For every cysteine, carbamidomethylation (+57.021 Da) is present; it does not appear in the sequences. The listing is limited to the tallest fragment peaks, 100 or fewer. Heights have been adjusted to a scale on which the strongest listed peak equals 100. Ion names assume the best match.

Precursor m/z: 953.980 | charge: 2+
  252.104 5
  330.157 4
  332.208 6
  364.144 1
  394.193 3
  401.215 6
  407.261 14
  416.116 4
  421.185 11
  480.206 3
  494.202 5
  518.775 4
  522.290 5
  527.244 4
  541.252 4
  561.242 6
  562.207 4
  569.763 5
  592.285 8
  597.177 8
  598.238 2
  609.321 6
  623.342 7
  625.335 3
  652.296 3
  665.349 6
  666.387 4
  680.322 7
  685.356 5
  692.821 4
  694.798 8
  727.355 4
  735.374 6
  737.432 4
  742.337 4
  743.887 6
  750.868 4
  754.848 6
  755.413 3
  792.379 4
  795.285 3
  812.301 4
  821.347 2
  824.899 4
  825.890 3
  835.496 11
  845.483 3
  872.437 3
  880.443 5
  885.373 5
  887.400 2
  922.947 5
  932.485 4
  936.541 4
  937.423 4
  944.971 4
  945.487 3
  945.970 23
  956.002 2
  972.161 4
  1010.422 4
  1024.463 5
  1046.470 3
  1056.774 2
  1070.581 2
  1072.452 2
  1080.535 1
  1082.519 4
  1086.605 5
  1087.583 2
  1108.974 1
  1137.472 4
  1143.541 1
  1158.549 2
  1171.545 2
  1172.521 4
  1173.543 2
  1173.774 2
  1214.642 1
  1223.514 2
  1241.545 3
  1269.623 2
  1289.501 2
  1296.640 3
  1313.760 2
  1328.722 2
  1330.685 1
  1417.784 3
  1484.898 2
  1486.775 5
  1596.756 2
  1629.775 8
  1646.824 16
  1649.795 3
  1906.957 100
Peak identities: {"y(3)": 407.261, "y(4)": 522.290, "y(5)": 623.342, "y(7)": 835.496, "y(9)": 1086.605, "y(10)": 1214.642, "y(11)": 1328.722, "y(13)": 1486.775, "y(13)^2+": 743.887, "y(14)": 1646.824, "y(15)^2+": 880.443, "b(3)": 421.185, "b(7)": 821.347, "b(9)": 1072.452, "b(10)": 1171.545, "y(13)-NH3^2+": 735.374, "b(5)-H2O": 561.242, "b(13)-NH3^2+": 742.337, "b(14)-H2O": 1629.775, "a(10)": 1143.541, "p-H2O^2+": 944.971, "p": 1906.957}
Likeliest peptide: FICASNQNHVLTDFIK (99%)
Modified residues: only the fixed ones; Molecular formula: C85H131N23O25S; Explained intensity: 44%; Bonds covered: 11 of 15; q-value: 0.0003; Organism: Mus musculus; Precursor neutral mass: 1905.945 Da; Stretches of unproven order: A4-S5, N8-H9, F14-K16

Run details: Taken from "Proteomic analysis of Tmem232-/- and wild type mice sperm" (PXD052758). Biological source: Mus musculus. Experimental condition: material: sperm from caudal epididymis; time: 8 weeks old; multiplexed genotypes: Tmem232 knockout and wild type. Enzyme: trypsin. Which instrument? timsTOF Pro. Fragment m/z values are singly charged equivalents where a charge could be assigned, and as recorded otherwise.